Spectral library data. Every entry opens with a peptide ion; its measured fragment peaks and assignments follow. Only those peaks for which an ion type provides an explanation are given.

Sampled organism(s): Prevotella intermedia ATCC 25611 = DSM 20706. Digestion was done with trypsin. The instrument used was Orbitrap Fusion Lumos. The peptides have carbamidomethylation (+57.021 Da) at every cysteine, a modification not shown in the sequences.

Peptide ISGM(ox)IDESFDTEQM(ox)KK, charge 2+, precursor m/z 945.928
picco 129.102 int. 2646 "y1-H2O"
picco 147.113 int. 1296 "y1"
picco 173.128 int. 979 "a2"
picco 201.124 int. 1147 "b2"
picco 240.134 int. 3308 "b3-H2O"
picco 258.145 int. 4301 "b3"
picco 274.086 int. 834 "internal SGM(ox)-H2O"
picco 275.208 int. 1759 "y2"
picco 292.097 int. 5932 "internal SGM(ox)"
picco 318.148 int. 913 "internal GM(ox)I"
picco 341.182 int. 2580 "b4-CH4SO"
picco 358.245 int. 1329 "y3-CH4SO"
picco 377.186 int. 1850 "a4"
picco 387.170 int. 1251 "b4-H2O"
picco 405.181 int. 9999 "b4"
picco 422.244 int. 2420 "y3"
picco 433.176 int. 873 "internal GM(ox)ID"
picco 454.267 int. 769 "b5-CH4SO"
picco 486.302 int. 1504 "y4-CH4SO"
picco 490.270 int. 2452 "a5"
picco 518.265 int. 837 "b5"
picco 533.277 int. 867 "y4-NH3"
picco 550.302 int. 2575 "y4"
picco 569.294 int. 1085 "b6-CH4SO"
picco 615.346 int. 1155 "y5-CH4SO"
picco 633.293 int. 856 "b6"
picco 679.344 int. 1028 "y5"
picco 698.333 int. 666 "b7-CH4SO"
picco 716.394 int. 3420 "y6-CH4SO"
picco 743.838 int. 976 "y12++"
picco 780.392 int. 4284 "y6"
picco 831.423 int. 2763 "y7-CH4SO"
picco 857.387 int. 2085 "y15-CH4SO++"
picco 857.890 int. 2420 "y15-CH4SO++ isotope"
picco 889.385 int. 631 "y15++"
picco 889.885 int. 979 "y15++ isotope"
picco 895.420 int. 2261 "y7"
picco 913.927 int. 1817 "precursor-CH4SO++"
picco 978.490 int. 3449 "y8-CH4SO"
picco 1042.488 int. 2888 "y8"
picco 1065.522 int. 4831 "y9-CH4SO"
picco 1129.520 int. 3835 "y9"
picco 1194.563 int. 2829 "y10-CH4SO"
picco 1240.548 int. 1001 "y10-H2O"
picco 1258.560 int. 2490 "y10"
picco 1259.569 int. 2759 "y10 isotope"
picco 1309.591 int. 7187 "y11-CH4SO"
picco 1355.578 int. 784 "y11-H2O"
picco 1356.574 int. 1384 "y11-NH3"
picco 1373.588 int. 6000 "y11"
picco 1422.674 int. 3730 "y12-CH4SO"
picco 1486.672 int. 2092 "y12"
Confidence in the match: 99%

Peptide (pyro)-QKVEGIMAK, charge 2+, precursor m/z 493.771
picco 84.044 int. 105 "a1"
picco 84.081 int. 1653 "Imm-K-NH3"
picco 86.096 int. 194 "Imm-L/I"
picco 101.107 int. 190 "Imm-K"
picco 102.055 int. 141 "Imm-E"
picco 104.053 int. 866 "Imm-M"
picco 129.102 int. 9999 "y1-H2O"
picco 130.086 int. 1853 "y1-NH3"
picco 147.113 int. 3615 "y1"
picco 187.072 int. 118 "internal EG"
picco 200.140 int. 684 "y2-H2O"
picco 201.124 int. 403 "y2-NH3"
picco 203.085 int. 179 "internal MA"
picco 218.150 int. 4040 "y2"
picco 222.124 int. 2099 "b2-H2O"
picco 223.108 int. 443 "b2-NH3"
picco 229.119 int. 380 "internal VE"
picco 240.135 int. 8295 "b2"
picco 286.140 int. 496 "internal VEG"
picco 300.156 int. 880 "internal EGI"
picco 302.154 int. 756 "internal GIM"
picco 311.208 int. 993 "a3"
picco 321.193 int. 2768 "b3-H2O"
picco 331.181 int. 113 "y3-H2O"
picco 339.203 int. 4392 "b3"
picco 349.191 int. 4140 "y3"
picco 373.191 int. 402 "internal GIMA"
picco 374.207 int. 112 "y7++"
picco 399.225 int. 543 "internal VEGI"
picco 431.197 int. 374 "internal EGIM"
picco 438.256 int. 332 "y8++"
picco 440.252 int. 430 "a4"
picco 450.236 int. 373 "b4-H2O"
picco 462.276 int. 617 "y4"
picco 468.247 int. 1368 "b4"
picco 484.767 int. 809 "precursor-H2O++"
picco 502.271 int. 116 "y5-NH3"
picco 507.258 int. 143 "b5-H2O"
picco 519.297 int. 6181 "y5"
picco 525.268 int. 423 "b5"
picco 610.357 int. 756 "a6"
picco 620.341 int. 279 "b6-H2O"
picco 630.330 int. 1268 "y6-H2O"
picco 638.353 int. 1094 "b6"
picco 648.340 int. 6122 "y6"
picco 729.398 int. 120 "y7-H2O"
picco 741.398 int. 286 "a7"
picco 747.409 int. 4731 "y7"
picco 751.383 int. 159 "b7-H2O"
picco 769.393 int. 449 "b7"
picco 812.436 int. 166 "a8"
picco 840.430 int. 236 "b8"
Confidence in the match: 99%

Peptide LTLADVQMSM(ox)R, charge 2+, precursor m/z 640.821
picco 101.071 int. 570 "Imm-Q"
picco 158.092 int. 564 "y1-NH3"
picco 175.119 int. 3847 "y1"
picco 187.144 int. 7356 "a2"
picco 197.129 int. 4752 "b2-H2O"
picco 215.139 int. 7318 "b2"
picco 286.177 int. 1215 "internal TLA"
picco 300.156 int. 2923 "internal LAD"
picco 310.213 int. 6711 "b3-H2O"
picco 322.155 int. 552 "y2"
picco 328.224 int. 790 "b3"
picco 345.189 int. 783 "y3-CH4SO"
picco 399.225 int. 497 "internal LADV"
picco 399.261 int. 671 "b4"
picco 401.204 int. 1038 "internal TLAD"
picco 409.187 int. 2579 "y3"
picco 476.229 int. 1785 "y4-CH4SO"
picco 496.277 int. 468 "b5-H2O"
picco 514.289 int. 888 "b5"
picco 540.228 int. 3877 "y4"
picco 595.346 int. 497 "b6-H2O"
picco 604.288 int. 4427 "y5-CH4SO"
picco 651.261 int. 831 "y5-NH3"
picco 668.287 int. 7286 "y5"
picco 703.357 int. 3920 "y6-CH4SO"
picco 767.355 int. 4763 "y6"
picco 818.384 int. 8118 "y7-CH4SO"
picco 855.437 int. 9881 "b8-NH3"
picco 882.382 int. 8720 "y7"
picco 889.421 int. 8994 "y8-CH4SO"
picco 953.419 int. 9999 "y8"
picco 1002.505 int. 6141 "y9-CH4SO"
picco 1066.503 int. 5059 "y9"
picco 1103.551 int. 994 "y10-CH4SO"
picco 1167.551 int. 940 "y10"
Confidence in the match: 99%

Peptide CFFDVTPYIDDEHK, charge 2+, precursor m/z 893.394
picco 110.071 int. 431 "Imm-H"
picco 120.081 int. 1146 "Imm-F"
picco 129.102 int. 164 "y1-H2O"
picco 133.043 int. 774 "a1"
picco 136.075 int. 162 "Imm-Y"
picco 147.113 int. 237 "y1"
picco 201.123 int. 265 "internal VT"
picco 233.128 int. 228 "internal PY-CO"
picco 249.098 int. 226 "internal EH-H2O"
picco 261.124 int. 354 "internal PY"
picco 263.103 int. 862 "internal FD"
picco 266.161 int. 783 "y2-H2O"
picco 267.109 int. 339 "internal EH"
picco 267.149 int. 223 "internal FF-CO"
picco 280.112 int. 9999 "a2"
picco 284.172 int. 1559 "y2"
picco 295.144 int. 241 "internal FF"
picco 308.107 int. 5112 "b2"
picco 316.150 int. 292 "internal DVT"
picco 362.172 int. 476 "internal FDV"
picco 374.208 int. 223 "internal PYI"
picco 382.136 int. 188 "internal DEH"
picco 395.204 int. 550 "y3-H2O"
picco 410.171 int. 923 "internal FFD"
picco 413.215 int. 915 "y3"
picco 427.181 int. 184 "a3"
picco 455.175 int. 2019 "b3"
picco 463.219 int. 334 "internal FDVT"
picco 489.235 int. 492 "internal PYID"
picco 497.164 int. 241 "internal DDEH"
picco 510.230 int. 247 "y4-H2O"
picco 528.242 int. 1604 "y4"
picco 552.192 int. 566 "b4-H2O"
picco 570.202 int. 3447 "b4"
picco 604.262 int. 576 "internal PYIDD"
picco 625.256 int. 446 "y5-H2O"
picco 641.275 int. 527 "a5"
picco 643.269 int. 1885 "y5"
picco 669.271 int. 327 "b5"
picco 733.305 int. 723 "internal PYIDDE"
picco 738.342 int. 224 "y6-H2O"
picco 752.308 int. 256 "b6-H2O"
picco 756.353 int. 1166 "y6"
picco 770.317 int. 192 "b6"
picco 919.415 int. 829 "y7"
picco 998.459 int. 1139 "y8-H2O"
picco 1016.469 int. 8149 "y8"
picco 1099.505 int. 945 "y9-H2O"
picco 1117.516 int. 4445 "y9"
picco 1198.575 int. 229 "y10-H2O"
picco 1216.584 int. 1483 "y10"
picco 1313.599 int. 287 "y11-H2O"
picco 1331.611 int. 1636 "y11"
picco 1460.669 int. 284 "y12-H2O"
picco 1478.679 int. 1603 "y12"
Confidence in the match: 99%

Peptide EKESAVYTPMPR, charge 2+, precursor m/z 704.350
picco 102.055 int. 359 "a1"
picco 136.076 int. 242 "Imm-Y"
picco 175.119 int. 372 "y1"
picco 240.134 int. 7099 "b2-H2O"
picco 241.118 int. 249 "b2-NH3"
picco 255.145 int. 942 "y2-NH3"
picco 258.145 int. 1687 "b2"
picco 270.109 int. 242 "internal ESA-H2O"
picco 272.172 int. 1001 "y2"
picco 288.120 int. 521 "internal ESA"
picco 345.177 int. 246 "internal KES"
picco 359.193 int. 252 "a3"
picco 369.177 int. 1985 "b3-H2O"
picco 387.188 int. 3117 "b3"
picco 456.210 int. 766 "b4-H2O"
picco 474.220 int. 507 "b4"
picco 483.239 int. 543 "y4-NH3"
picco 500.265 int. 3938 "y4"
picco 517.261 int. 231 "a5"
picco 527.247 int. 1245 "b5-H2O"
picco 545.258 int. 683 "b5"
picco 584.287 int. 239 "y5-NH3"
picco 601.313 int. 3867 "y5"
picco 616.329 int. 301 "a6"
picco 626.314 int. 870 "b6-H2O"
picco 639.830 int. 1224 "y11++"
picco 644.325 int. 632 "b6"
picco 695.346 int. 1705 "precursor-H2O++"
picco 746.365 int. 456 "y6-H2O"
picco 764.376 int. 9999 "y6"
picco 789.380 int. 385 "b7-H2O"
picco 807.387 int. 286 "b7"
picco 863.445 int. 6860 "y7"
picco 890.426 int. 378 "b8-H2O"
picco 908.440 int. 242 "b8"
picco 934.482 int. 4221 "y8"
picco 1003.502 int. 358 "y9-H2O"
picco 1021.514 int. 8910 "y9"
picco 1132.548 int. 680 "y10-H2O"
picco 1150.555 int. 8881 "y10"
Confidence in the match: 99%